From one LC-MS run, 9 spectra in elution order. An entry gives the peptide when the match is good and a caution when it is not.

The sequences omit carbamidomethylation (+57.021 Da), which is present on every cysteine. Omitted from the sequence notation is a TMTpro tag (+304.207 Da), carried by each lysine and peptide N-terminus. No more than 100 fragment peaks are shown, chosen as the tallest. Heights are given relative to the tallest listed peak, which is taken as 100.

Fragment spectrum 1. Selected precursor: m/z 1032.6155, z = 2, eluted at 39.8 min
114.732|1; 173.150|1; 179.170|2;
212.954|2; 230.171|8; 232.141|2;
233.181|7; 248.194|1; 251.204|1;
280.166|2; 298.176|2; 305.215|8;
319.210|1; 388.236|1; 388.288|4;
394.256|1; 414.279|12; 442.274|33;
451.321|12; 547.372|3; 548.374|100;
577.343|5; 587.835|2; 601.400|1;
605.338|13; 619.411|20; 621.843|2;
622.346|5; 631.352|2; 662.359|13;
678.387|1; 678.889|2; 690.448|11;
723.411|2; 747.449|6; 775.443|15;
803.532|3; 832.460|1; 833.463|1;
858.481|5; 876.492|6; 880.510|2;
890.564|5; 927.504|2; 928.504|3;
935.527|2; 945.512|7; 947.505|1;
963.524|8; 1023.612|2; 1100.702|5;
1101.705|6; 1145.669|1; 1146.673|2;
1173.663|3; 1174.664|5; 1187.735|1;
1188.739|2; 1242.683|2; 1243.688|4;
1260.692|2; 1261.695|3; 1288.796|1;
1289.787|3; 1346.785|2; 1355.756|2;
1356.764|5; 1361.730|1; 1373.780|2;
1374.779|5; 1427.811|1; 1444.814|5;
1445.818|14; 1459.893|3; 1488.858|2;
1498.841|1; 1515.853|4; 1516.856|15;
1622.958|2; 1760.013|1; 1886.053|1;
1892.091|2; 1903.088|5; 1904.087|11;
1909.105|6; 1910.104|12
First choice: HYGITSPISLAAPK at M+1 - 99%
Assignments: 451.32 y1, 548.37 y2, 619.41 y3, 690.45 y4, 803.53 y5, 890.56 y6, 1100.70 y8, 1187.74 y9, 442.27 b1, 605.34 b2, 662.36 b3, 775.44 b4, 876.49 b5, 963.52 b6, 1173.66 b8, 1260.69 b9, 1373.78 b10, 1444.81 b11, 1515.85 b12, 601.40 y3-H2O, 858.48 b5-H2O, 945.51 b6-H2O, 1242.68 b9-H2O, 621.84 b9-H2O++, 1355.76 b10-H2O, 678.39 b10-H2O++, 414.28 a1, 577.34 a2, 747.45 a4, 935.53 a6, 1145.67 a8, 280.17 int SPI-H2O, 298.18 int SPI, 305.22 intact tag, 622.35 b9-H2O++ isotope, 678.89 b10-H2O++ isotope, 1101.71 y8 isotope, 1146.67 a8 isotope, 1174.66 b8 isotope, 1188.74 y9 isotope, 1243.69 b9-H2O isotope, 1261.70 b9 isotope, 1356.76 b10-H2O isotope, 1374.78 b10 isotope, 1445.82 b11 isotope, 1516.86 b12 isotope

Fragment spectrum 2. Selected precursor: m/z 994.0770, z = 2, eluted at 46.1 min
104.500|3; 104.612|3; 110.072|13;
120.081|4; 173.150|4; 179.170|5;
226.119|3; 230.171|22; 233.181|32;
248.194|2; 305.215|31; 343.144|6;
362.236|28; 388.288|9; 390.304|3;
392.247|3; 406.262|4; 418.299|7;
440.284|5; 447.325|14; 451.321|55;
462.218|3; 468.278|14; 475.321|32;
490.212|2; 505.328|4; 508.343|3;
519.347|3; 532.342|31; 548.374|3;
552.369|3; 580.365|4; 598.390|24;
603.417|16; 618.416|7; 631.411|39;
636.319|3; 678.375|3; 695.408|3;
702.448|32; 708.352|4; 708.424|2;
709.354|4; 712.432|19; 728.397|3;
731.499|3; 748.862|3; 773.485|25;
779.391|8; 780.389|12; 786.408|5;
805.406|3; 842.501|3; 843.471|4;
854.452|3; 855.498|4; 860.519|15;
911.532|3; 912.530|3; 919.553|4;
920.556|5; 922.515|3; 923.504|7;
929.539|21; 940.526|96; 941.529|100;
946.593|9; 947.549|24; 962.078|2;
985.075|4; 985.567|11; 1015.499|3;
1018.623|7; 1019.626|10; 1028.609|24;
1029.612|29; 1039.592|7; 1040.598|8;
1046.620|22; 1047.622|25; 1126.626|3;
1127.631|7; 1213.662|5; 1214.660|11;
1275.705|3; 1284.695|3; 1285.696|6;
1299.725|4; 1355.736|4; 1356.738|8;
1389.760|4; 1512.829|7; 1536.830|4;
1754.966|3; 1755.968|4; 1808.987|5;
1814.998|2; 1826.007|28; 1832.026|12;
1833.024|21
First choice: GIGVAASSVPMNFK at M+1 - 99%
Assignments: 451.32 y1, 598.39 y2, 712.43 y3, 843.47 y4, 940.53 y5, 1039.59 y6, 1126.63 y7, 1213.66 y8, 1284.70 y9, 1355.74 y10, 678.38 y10++, 362.24 b1, 475.32 b2, 532.34 b3, 631.41 b4, 702.45 b5, 773.49 b6, 860.52 b7, 947.55 b8, 1046.62 b9, 695.41 y3-NH3, 923.50 y5-NH3, 842.50 b7-H2O, 929.54 b8-H2O, 1028.61 b9-H2O, 447.33 a2, 603.42 a4, 919.55 a8, 1018.62 a9, 343.14 int PMN, 490.21 int PMNF, 120.08 F immonium, 305.22 intact tag, 920.56 a8 isotope, 941.53 y5 isotope, 1019.63 a9 isotope, 1029.61 b9-H2O isotope, 1040.60 y6 isotope, 1047.62 b9 isotope, 1127.63 y7 isotope, 1214.66 y8 isotope, 1285.70 y9 isotope, 1356.74 y10 isotope

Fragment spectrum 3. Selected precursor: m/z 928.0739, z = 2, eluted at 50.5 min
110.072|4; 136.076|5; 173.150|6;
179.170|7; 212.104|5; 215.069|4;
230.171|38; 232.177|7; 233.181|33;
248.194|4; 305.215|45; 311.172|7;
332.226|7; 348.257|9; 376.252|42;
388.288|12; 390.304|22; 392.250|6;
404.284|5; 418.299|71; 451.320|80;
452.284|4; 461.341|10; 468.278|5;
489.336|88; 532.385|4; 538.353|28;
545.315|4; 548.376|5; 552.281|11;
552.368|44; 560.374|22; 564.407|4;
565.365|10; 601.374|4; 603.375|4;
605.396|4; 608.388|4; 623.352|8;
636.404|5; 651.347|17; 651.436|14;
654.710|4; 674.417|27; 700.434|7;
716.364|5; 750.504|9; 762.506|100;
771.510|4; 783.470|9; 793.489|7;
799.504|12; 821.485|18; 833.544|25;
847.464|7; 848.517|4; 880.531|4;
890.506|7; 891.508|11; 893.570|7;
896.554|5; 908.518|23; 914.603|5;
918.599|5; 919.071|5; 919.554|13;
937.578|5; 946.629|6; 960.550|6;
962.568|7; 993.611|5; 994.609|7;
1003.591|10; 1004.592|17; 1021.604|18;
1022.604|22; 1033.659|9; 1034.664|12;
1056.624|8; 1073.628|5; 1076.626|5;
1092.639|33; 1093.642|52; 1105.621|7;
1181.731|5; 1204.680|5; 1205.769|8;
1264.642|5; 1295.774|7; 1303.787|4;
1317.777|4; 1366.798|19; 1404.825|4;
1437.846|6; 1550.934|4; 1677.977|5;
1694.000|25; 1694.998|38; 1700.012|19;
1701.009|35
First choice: LAANFSLAPITK at M+1 - 99%
Assignments: 451.32 y1, 552.37 y2, 762.51 y4, 833.54 y5, 946.63 y6, 1033.66 y7, 418.30 b1, 489.34 b2, 560.37 b3, 674.42 b4, 821.49 b5, 908.52 b6, 1021.60 b7, 1092.64 b8, 890.51 b6-H2O, 1003.59 b7-H2O, 390.30 a1, 461.34 a2, 793.49 a5, 993.61 a7, 305.22 intact tag, 891.51 b6-H2O isotope, 994.61 a7 isotope, 1004.59 b7-H2O isotope, 1022.60 b7 isotope, 1034.66 y7 isotope, 1093.64 b8 isotope

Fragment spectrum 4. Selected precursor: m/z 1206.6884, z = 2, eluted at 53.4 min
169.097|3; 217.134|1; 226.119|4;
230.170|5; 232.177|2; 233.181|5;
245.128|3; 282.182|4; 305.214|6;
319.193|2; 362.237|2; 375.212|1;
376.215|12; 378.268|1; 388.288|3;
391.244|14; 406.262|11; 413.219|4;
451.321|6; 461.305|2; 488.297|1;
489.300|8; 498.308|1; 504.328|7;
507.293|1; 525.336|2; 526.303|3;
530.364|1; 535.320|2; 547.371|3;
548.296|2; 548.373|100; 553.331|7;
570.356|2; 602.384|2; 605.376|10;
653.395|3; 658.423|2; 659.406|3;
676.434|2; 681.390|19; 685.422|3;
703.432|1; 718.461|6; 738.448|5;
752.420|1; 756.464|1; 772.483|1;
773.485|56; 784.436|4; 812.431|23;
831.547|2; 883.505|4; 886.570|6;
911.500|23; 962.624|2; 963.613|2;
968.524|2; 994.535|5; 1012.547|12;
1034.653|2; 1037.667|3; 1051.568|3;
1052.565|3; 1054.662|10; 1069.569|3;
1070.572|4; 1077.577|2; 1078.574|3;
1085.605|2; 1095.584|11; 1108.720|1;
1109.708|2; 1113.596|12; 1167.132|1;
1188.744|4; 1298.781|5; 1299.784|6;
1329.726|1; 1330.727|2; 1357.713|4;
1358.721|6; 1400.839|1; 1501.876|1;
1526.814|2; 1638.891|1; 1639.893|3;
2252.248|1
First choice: TFQMVTTPFPALPQPK at M+1 - 99%
Assignments: 451.32 y1, 548.37 y2, 676.43 y3, 773.49 y4, 886.57 y5, 1054.66 y7, 1298.78 y9, 406.26 b1, 553.33 b2, 681.39 b3, 812.43 b4, 911.50 b5, 1012.55 b6, 1113.60 b7, 1357.71 b9, 1638.89 b12, 530.36 y2-H2O, 658.42 y3-H2O, 659.41 y3-NH3, 756.46 y4-NH3, 535.32 b2-H2O, 994.54 b6-H2O, 1095.58 b7-H2O, 378.27 a1, 525.34 a2, 653.40 a3, 784.44 a4, 883.51 a5, 1085.61 a7, 1329.73 a9, 169.10 int PA, 217.13 int PF-CO, 226.12 int PQ, 245.13 int PF, 282.18 int PAL, 413.22 int PFPA, 507.29 int PALPQ, 526.30 int PFPAL, 305.21 intact tag, 1299.78 y9 isotope, 1330.73 a9 isotope, 1358.72 b9 isotope, 1639.89 b12 isotope

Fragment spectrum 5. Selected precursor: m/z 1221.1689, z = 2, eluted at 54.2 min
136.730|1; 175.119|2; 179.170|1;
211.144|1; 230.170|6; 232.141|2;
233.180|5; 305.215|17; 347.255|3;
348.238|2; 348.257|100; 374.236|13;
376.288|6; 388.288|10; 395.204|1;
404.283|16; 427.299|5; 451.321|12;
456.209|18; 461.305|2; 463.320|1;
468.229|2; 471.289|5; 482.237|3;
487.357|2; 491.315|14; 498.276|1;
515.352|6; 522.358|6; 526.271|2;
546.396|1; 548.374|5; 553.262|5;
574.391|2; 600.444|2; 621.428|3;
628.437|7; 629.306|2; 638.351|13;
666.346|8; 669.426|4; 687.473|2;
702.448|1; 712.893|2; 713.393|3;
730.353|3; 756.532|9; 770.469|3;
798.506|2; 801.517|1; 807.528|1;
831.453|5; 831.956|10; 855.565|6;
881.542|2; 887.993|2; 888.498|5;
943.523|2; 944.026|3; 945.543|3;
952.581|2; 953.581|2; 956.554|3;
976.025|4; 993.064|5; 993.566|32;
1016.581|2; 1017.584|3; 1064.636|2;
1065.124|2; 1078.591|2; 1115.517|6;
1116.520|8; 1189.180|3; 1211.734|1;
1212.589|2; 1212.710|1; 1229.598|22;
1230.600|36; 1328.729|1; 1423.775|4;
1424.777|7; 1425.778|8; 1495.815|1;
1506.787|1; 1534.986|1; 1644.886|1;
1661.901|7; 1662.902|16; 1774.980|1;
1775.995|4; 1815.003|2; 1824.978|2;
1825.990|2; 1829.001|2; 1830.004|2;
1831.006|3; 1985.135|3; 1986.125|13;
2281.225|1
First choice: VSPPLM[+15.9949]APPCIWTFAK at M+2 - 90%
Assignments: 451.32 y1, 522.36 y2, 669.43 y3, 770.47 y4, 956.55 y5, 1423.78 y9, 404.28 b1, 491.32 b2, 798.51 b5, 945.54 b6, 1016.58 b7, 881.54 b6-CH4SO, 952.58 b7-CH4SO, 376.29 a1, 463.32 a2, 305.22 intact tag, 953.58 b7-CH4SO isotope, 1017.58 b7 isotope, 1424.78 y9 isotope, 1425.78 y9 2nd isotope

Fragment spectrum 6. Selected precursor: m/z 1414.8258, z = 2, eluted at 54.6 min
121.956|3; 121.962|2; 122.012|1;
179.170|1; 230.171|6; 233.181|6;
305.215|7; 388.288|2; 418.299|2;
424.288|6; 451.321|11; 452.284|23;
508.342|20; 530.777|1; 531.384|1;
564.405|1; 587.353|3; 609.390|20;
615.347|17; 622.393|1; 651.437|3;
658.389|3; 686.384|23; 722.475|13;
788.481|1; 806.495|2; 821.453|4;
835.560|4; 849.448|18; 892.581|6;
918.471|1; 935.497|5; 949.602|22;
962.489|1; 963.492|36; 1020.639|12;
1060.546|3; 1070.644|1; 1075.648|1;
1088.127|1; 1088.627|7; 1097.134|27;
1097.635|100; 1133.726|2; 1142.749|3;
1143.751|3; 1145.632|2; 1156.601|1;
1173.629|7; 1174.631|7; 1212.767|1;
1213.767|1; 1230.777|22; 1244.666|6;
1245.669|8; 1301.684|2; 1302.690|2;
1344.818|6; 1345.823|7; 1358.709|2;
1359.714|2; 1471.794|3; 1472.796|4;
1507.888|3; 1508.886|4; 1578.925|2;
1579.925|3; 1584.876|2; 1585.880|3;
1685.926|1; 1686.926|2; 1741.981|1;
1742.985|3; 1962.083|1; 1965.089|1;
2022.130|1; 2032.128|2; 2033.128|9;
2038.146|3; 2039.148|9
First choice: LLSTSPM[+15.9949]PTVSSYPPLAISLK at M+2 - 85%
Assignments: 451.32 y1, 564.41 y2, 651.44 y3, 835.56 y5, 1142.75 y8, 418.30 b1, 531.38 b2, 806.50 b5, 788.48 b5-H2O, 305.22 intact tag, 1143.75 y8 isotope

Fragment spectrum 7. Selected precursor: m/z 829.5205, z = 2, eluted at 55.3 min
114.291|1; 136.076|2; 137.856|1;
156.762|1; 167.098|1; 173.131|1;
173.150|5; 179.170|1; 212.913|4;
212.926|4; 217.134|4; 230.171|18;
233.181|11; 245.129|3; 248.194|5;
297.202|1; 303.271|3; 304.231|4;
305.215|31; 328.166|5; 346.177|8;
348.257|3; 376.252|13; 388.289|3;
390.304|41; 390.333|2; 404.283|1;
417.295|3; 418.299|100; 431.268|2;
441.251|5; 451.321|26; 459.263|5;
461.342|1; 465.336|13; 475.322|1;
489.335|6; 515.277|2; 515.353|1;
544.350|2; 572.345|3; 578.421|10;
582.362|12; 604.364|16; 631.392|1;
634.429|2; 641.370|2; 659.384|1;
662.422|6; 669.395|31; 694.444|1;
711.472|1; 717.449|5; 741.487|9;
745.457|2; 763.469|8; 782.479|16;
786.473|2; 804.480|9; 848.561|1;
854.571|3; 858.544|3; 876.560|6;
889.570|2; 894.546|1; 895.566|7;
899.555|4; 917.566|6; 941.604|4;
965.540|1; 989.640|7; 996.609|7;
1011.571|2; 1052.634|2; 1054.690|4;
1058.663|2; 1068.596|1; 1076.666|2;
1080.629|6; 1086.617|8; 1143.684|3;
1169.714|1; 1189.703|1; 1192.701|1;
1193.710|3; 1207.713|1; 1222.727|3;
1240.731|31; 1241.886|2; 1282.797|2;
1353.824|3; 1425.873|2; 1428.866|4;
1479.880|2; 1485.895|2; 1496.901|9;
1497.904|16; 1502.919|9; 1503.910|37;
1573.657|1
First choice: LPFTIISMK - 90%
Assignments: 451.32 y1, 582.36 y2, 669.40 y3, 782.48 y4, 895.57 y5, 996.61 y6, 1143.68 y7, 572.35 y7++, 1240.73 y8, 418.30 b1, 515.35 b2, 662.42 b3, 763.47 b4, 876.56 b5, 989.64 b6, 1076.67 b7, 1207.71 b8, 1222.73 y8-H2O, 745.46 b4-H2O, 858.54 b5-H2O, 1058.66 b7-H2O, 1189.70 b8-H2O, 390.30 a1, 634.43 a3, 848.56 a5, 217.13 int PF-CO, 245.13 int PF, 328.17 int PFT-H2O, 346.18 int PFT, 459.26 int PFTI, 305.22 intact tag

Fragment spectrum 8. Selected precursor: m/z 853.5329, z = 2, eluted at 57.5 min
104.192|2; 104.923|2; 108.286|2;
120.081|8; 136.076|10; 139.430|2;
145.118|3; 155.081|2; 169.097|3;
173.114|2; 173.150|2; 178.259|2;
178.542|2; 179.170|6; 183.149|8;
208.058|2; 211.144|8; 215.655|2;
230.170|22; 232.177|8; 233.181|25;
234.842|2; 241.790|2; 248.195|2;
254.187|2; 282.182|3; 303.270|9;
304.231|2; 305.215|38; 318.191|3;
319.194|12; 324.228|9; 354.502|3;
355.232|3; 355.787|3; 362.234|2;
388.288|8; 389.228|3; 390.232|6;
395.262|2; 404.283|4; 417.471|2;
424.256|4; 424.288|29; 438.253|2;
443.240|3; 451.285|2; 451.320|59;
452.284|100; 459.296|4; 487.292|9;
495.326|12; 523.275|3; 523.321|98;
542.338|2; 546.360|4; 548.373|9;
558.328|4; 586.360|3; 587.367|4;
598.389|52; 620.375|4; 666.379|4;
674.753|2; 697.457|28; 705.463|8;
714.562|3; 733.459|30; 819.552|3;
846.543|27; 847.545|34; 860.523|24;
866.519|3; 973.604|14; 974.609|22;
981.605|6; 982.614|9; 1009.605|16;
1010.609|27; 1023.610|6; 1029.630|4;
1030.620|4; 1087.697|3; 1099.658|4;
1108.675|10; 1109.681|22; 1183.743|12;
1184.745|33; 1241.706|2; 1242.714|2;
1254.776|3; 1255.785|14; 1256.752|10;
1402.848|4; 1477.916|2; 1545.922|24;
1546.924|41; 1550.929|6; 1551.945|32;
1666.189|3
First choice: FAPILYVFK - 99%
Assignments: 451.32 y1, 598.39 y2, 697.46 y3, 860.52 y4, 973.60 y5, 1183.74 y7, 1254.78 y8, 452.28 b1, 523.32 b2, 620.38 b3, 733.46 b4, 846.54 b5, 1009.61 b6, 1108.68 b7, 424.29 a1, 495.33 a2, 705.46 a4, 981.61 a6, 169.10 int AP, 183.15 int PI-CO, 211.14 int PI, 282.18 int API, 324.23 int PIL, 487.29 int PILY, 586.36 int PILYV, 120.08 F immonium, 136.08 Y immonium, 305.22 intact tag

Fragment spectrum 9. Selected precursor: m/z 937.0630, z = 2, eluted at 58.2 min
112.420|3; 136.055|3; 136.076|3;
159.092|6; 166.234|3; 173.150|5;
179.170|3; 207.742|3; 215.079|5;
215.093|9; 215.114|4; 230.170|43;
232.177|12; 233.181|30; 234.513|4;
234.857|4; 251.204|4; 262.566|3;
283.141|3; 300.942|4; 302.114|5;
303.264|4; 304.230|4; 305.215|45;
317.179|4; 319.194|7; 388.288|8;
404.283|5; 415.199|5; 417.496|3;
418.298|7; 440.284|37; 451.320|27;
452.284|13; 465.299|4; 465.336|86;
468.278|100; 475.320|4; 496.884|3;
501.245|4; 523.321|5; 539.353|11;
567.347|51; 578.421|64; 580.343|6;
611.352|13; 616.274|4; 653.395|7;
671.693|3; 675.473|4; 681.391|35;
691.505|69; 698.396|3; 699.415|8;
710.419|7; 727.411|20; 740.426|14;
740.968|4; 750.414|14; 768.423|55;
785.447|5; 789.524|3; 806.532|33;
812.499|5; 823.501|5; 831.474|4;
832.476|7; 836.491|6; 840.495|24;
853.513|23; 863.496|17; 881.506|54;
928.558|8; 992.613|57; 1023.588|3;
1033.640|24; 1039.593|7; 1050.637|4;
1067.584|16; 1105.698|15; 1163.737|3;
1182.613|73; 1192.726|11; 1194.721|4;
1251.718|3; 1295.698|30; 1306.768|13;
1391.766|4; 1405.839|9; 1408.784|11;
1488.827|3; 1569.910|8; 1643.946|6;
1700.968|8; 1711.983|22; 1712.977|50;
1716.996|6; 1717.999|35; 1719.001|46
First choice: unknown

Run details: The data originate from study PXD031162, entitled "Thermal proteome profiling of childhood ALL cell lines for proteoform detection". The origin of the sample is Homo sapiens. The proteins had been digested by trypsin. Data were collected with HCD fragmentation on Q Exactive HF.